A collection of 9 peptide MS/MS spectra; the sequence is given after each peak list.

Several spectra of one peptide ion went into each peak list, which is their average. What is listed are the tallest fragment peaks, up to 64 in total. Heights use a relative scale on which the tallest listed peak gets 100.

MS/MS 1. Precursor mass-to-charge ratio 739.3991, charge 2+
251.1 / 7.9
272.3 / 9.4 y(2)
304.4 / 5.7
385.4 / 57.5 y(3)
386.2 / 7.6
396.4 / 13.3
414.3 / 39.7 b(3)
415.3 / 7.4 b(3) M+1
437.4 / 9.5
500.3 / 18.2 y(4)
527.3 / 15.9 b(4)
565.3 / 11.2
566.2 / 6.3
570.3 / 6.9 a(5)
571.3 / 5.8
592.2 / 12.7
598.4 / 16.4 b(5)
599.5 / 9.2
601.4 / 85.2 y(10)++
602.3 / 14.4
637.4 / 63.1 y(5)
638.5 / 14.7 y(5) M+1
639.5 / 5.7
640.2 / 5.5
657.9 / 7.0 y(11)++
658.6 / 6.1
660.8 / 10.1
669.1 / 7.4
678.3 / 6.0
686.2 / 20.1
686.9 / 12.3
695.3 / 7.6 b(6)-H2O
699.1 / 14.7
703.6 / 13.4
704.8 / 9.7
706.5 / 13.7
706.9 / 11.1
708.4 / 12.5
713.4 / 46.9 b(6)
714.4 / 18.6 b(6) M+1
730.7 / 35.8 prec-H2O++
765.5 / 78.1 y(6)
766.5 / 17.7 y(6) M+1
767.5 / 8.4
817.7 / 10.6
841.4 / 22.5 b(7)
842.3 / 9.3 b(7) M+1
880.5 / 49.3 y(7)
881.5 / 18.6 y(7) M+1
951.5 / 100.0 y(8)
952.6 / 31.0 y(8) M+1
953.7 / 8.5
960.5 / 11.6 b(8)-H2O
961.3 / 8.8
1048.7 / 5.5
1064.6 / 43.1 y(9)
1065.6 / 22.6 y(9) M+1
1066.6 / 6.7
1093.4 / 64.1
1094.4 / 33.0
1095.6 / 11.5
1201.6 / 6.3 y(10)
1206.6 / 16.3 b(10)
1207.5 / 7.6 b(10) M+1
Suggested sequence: YLHLADKHDLPR - 99%
Calculated monoisotopic mass: 1476.7837 Da; Intensity explained: 68%

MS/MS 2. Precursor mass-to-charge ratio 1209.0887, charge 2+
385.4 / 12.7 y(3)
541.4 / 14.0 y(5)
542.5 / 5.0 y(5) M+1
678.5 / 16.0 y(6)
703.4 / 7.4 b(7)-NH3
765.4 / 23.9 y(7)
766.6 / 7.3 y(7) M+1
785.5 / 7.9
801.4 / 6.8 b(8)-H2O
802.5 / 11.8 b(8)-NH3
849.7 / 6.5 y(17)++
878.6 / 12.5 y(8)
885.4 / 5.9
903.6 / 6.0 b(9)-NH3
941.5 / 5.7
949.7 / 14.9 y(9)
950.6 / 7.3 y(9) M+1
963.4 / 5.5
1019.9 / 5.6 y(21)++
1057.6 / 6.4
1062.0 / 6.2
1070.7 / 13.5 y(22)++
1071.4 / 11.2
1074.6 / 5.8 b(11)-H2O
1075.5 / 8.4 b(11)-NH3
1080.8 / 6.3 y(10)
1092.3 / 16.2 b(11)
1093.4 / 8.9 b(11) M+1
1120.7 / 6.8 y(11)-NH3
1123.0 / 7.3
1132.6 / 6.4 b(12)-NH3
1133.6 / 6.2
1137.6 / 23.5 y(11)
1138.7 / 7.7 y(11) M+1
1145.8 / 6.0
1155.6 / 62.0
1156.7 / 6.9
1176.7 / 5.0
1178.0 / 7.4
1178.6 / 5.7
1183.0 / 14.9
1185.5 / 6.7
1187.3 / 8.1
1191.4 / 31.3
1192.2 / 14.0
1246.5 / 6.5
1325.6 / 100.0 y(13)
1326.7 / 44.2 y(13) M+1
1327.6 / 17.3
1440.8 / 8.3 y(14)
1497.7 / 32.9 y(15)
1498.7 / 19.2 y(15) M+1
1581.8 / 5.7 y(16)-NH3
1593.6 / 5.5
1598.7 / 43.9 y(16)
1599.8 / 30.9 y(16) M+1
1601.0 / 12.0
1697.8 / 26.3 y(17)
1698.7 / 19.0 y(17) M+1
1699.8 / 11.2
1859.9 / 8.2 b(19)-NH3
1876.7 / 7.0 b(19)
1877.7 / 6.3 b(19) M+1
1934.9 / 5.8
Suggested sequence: YNTNGGIVTGDGMGMALSHGVPLR - 99%
Calculated monoisotopic mass: 2416.1627 Da; Intensity explained: 68%

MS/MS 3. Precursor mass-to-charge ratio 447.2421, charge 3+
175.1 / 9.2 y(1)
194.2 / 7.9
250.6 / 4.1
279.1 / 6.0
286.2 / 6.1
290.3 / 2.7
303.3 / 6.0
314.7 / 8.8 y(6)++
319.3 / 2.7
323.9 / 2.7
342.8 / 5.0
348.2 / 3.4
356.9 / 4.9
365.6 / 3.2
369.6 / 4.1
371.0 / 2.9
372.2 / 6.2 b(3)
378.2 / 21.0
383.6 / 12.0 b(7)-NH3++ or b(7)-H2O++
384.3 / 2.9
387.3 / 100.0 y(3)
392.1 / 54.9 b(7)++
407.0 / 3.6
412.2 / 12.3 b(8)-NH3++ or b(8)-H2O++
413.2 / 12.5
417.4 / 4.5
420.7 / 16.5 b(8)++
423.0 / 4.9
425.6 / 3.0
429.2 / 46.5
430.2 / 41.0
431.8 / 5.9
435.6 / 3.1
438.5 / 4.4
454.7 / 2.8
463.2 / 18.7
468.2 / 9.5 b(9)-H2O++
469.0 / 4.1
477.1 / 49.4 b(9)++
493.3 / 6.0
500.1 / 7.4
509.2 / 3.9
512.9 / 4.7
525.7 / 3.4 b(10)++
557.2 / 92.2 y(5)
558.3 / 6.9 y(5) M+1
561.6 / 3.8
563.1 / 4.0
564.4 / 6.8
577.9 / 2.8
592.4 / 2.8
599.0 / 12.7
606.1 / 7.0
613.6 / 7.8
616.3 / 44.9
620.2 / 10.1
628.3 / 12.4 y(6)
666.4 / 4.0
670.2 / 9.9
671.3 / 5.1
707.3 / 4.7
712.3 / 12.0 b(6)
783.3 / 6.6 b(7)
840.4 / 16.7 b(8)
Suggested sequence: YAHVQIAGLPDR - 99%
Calculated monoisotopic mass: 1338.7044 Da; Intensity explained: 52%

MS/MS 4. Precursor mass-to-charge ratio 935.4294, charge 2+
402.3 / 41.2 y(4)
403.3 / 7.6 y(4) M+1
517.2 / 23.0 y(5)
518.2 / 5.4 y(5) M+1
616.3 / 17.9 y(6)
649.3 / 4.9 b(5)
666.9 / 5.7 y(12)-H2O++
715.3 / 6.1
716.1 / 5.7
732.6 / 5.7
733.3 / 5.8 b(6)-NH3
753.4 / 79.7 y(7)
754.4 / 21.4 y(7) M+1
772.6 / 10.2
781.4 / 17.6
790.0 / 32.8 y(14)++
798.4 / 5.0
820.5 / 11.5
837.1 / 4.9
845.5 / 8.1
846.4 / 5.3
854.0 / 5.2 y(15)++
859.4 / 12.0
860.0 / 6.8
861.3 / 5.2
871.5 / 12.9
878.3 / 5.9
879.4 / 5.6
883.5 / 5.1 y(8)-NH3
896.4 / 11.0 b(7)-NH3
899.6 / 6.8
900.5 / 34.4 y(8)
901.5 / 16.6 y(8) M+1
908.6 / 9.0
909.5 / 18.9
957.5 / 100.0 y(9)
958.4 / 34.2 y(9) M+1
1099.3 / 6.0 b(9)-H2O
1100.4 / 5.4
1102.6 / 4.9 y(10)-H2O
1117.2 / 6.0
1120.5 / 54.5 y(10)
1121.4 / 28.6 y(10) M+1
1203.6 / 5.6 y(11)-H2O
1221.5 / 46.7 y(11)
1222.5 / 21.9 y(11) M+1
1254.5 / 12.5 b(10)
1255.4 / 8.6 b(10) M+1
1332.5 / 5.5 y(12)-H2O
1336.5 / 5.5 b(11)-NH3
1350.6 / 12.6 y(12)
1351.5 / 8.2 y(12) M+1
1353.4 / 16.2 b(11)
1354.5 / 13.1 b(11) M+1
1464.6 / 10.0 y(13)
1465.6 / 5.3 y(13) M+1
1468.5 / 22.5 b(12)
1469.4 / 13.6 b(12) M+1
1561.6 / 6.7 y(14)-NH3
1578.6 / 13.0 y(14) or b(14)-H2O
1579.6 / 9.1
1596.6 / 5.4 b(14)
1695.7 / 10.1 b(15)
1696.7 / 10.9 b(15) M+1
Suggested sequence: YQNNETYGFHVDGAVR - 99%
Calculated monoisotopic mass: 1868.8442 Da; Intensity explained: 81%

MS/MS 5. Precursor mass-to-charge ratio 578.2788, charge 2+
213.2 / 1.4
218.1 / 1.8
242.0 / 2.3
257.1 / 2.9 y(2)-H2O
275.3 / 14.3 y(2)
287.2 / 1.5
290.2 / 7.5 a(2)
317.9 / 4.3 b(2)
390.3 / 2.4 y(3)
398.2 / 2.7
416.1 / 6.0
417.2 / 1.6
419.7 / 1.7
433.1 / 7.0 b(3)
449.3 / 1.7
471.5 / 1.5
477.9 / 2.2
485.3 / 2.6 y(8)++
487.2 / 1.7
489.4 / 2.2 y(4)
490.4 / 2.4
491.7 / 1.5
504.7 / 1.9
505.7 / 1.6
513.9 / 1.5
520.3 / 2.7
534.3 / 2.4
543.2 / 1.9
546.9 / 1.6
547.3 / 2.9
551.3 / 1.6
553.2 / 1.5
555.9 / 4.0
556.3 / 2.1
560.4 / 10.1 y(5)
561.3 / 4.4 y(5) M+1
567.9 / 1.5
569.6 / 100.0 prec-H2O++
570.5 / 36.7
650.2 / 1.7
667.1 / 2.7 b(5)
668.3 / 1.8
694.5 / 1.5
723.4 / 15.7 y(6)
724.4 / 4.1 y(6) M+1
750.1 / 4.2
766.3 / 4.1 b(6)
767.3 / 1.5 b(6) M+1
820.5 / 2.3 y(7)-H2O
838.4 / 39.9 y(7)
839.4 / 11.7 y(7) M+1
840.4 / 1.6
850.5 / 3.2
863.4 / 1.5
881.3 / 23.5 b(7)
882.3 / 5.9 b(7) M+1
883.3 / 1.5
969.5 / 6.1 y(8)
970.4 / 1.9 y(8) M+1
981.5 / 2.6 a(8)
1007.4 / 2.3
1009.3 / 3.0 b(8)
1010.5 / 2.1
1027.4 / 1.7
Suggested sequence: WMDYAVDKK - 99%
Calculated monoisotopic mass: 1154.5430 Da; Intensity explained: 71%

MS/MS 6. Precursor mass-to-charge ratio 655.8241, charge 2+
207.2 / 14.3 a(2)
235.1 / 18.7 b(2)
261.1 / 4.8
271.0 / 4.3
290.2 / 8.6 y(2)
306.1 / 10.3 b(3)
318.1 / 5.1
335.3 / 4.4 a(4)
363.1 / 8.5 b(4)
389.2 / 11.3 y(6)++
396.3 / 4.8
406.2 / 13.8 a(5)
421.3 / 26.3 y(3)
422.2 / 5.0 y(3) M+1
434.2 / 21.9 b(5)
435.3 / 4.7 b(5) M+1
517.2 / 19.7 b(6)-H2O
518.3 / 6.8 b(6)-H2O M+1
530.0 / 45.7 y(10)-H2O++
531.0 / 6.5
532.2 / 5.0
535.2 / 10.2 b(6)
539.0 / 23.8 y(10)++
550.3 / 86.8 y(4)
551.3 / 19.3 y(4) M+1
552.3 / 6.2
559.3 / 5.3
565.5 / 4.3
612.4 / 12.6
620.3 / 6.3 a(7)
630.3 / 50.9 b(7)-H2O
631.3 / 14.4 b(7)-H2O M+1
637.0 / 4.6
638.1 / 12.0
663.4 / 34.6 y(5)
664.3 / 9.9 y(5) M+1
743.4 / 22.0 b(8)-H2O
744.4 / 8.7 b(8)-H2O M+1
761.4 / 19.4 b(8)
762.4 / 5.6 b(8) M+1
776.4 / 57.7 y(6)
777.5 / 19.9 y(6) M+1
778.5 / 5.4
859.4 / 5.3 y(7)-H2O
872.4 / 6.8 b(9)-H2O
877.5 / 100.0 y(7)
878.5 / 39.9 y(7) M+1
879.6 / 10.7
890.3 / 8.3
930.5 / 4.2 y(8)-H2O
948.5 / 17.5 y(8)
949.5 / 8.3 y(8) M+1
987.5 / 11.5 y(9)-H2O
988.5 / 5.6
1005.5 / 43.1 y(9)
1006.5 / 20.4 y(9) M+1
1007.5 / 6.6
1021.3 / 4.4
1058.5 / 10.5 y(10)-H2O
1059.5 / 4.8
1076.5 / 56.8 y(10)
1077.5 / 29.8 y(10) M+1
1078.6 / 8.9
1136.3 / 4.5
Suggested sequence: YAAGATLIEMDR - 99%
Calculated monoisotopic mass: 1309.6336 Da; Intensity explained: 88%

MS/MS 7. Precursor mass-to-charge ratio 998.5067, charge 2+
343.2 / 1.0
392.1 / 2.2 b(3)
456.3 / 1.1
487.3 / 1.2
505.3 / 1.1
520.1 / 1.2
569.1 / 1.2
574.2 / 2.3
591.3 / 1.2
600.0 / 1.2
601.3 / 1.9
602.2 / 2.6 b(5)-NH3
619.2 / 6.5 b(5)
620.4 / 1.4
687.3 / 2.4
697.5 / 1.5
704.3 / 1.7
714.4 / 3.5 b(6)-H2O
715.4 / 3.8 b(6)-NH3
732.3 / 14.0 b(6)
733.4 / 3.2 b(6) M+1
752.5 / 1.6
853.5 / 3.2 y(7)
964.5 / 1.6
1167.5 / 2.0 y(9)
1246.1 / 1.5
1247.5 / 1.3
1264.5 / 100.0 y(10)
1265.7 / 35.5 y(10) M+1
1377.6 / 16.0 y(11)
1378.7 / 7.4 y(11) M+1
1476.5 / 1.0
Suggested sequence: YLDQVIPWQTFDETIK - 90%
Calculated monoisotopic mass: 1994.9989 Da; Intensity explained: 88%

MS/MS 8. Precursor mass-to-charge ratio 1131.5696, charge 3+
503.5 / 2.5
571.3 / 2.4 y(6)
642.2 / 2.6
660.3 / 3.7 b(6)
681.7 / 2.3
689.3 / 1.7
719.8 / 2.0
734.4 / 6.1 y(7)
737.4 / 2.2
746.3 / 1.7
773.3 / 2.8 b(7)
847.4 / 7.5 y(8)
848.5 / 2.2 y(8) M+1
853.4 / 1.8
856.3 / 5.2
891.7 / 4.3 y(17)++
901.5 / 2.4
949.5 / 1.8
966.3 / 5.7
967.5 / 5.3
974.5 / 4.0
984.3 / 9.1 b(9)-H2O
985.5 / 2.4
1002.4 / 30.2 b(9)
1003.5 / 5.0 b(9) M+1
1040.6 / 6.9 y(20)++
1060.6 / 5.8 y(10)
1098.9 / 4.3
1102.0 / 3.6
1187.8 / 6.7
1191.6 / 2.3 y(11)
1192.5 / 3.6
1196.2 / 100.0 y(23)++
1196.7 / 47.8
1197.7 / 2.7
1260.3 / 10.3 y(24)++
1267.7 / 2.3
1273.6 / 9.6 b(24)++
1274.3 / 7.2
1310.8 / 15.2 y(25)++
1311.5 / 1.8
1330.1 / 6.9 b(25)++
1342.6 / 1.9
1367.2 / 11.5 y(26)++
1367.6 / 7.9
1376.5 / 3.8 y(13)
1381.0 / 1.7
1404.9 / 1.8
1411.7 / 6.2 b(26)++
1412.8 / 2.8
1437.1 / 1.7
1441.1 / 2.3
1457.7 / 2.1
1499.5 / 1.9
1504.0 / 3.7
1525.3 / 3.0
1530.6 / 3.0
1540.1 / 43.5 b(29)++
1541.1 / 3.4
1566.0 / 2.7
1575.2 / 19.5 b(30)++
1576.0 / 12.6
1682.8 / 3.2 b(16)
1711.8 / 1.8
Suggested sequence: WTSTAIITQPDVGQIAGYNNAMNVIYGQAAPK - 90%
Calculated monoisotopic mass: 3391.6871 Da; Intensity explained: 64%

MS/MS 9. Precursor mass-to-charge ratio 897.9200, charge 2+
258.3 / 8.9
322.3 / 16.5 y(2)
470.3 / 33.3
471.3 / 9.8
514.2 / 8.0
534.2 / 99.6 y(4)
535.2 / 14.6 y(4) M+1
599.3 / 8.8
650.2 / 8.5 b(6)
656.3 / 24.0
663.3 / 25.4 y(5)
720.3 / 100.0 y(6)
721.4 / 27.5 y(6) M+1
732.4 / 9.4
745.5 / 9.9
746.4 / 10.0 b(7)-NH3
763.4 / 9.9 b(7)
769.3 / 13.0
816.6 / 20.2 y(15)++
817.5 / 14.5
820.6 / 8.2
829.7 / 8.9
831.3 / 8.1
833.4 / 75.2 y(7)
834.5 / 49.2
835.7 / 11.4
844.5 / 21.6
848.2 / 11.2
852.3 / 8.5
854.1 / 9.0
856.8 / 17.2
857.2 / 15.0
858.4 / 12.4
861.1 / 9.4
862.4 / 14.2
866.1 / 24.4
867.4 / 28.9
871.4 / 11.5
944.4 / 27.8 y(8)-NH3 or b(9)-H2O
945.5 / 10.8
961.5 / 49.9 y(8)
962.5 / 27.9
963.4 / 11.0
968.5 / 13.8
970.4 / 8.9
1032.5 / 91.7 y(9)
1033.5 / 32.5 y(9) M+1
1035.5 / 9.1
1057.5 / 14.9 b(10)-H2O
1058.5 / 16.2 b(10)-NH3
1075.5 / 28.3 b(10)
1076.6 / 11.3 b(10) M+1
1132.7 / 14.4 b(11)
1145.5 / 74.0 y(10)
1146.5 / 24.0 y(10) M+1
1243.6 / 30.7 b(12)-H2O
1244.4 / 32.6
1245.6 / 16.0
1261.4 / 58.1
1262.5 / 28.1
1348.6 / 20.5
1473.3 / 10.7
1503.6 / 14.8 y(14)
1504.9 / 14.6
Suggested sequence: YQDGSVLAQLGEPDM(ox)R - 99%
Calculated monoisotopic mass: 1793.8254 Da; Intensity explained: 56%

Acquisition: The sample was sourced from Escherichia coli. Spectra were acquired by CID fragmentation. MS2 resolution: low (0.5 m/z tolerance).